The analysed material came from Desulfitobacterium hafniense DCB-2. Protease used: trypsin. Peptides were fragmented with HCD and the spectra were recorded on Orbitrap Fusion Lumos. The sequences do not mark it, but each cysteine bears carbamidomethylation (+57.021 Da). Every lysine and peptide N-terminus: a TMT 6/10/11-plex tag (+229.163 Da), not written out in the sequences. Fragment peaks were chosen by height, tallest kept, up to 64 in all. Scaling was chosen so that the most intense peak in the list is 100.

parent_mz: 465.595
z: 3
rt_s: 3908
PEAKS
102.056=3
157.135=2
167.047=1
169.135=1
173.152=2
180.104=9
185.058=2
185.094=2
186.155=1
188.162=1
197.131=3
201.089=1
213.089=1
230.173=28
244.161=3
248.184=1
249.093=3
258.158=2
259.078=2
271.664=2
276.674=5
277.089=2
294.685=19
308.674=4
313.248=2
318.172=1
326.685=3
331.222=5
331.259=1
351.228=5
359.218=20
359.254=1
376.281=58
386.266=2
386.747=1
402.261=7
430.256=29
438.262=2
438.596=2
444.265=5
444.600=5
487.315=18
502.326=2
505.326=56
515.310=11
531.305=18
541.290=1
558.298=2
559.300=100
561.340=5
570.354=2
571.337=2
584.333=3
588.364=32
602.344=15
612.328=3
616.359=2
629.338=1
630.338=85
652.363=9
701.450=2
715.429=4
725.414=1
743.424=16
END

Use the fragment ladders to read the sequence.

Converting the precursor at m/z 465.595 (3+) to neutral mass gives 1393.763 Da.

Take water plus a proton (19.018) as the start and read the y series from the C-terminus:
y1 376.281: +357.263 = K(+229.16)
y2 505.326: +129.045 = E
y3 652.363: +147.037 = M(+15.99)
Gap from the last y ion to MH+: 742.41 = residues not identified by this step

In the b series, reading runs from the N-terminus and begins at a proton (1.007):
b1 359.218: +358.211 = E with the terminal +229.16
b2 430.256: +71.038 = A
b3 559.300: +129.044 = E
b4 630.338: +71.038 = A
b5 743.424: +113.086 = L/I
Interval from the last b ion to the full peptide (MH+ less H2O): 633.34 = residues not identified by this step

The matching peptide is EAEALM[Oxidation]EK; 1393.753 Da is its calculated mass. The mass differences alone cannot distinguish L from I.

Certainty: firm, 99%
Matched peaks:
| m/z | ion |
|---|---|
| 102.056 | E immonium |
| 201.089 | AE internal |
| 230.173 | whole tag |
| 244.161 | y(2)-H2O²⁺ |
| 249.093 | M[Oxidation]E-CO internal |
| 259.078 | M[Oxidation]E-H2O internal |
| 277.089 | M[Oxidation]E internal |
| 294.685 | y(3)-CH4SO²⁺ |
| 318.172 | y(3)-NH3²⁺ |
| 326.685 | y(3)²⁺ |
| 331.222 | a(1) |
| 359.218 | b(1) |
| 359.254 | y(1)-NH3 |
| 376.281 | y(1) |
| 402.261 | a(2) |
| 430.256 | b(2) |
| 444.265 | precursor-CH4SO³⁺ |
| 444.600 | precursor-CH4SO³⁺ M+1 |
| 487.315 | y(2)-H2O |
| 505.326 | y(2) |
| 531.305 | a(3) |
| 541.290 | b(3)-H2O |
| 559.300 | b(3) |
| 588.364 | y(3)-CH4SO |
| 602.344 | a(4) |
| 612.328 | b(4)-H2O |
| 630.338 | b(4) |
| 652.363 | y(3) |
| 701.450 | y(4)-CH4SO |
| 715.429 | a(5) |
| 725.414 | b(5)-H2O |
| 743.424 | b(5) |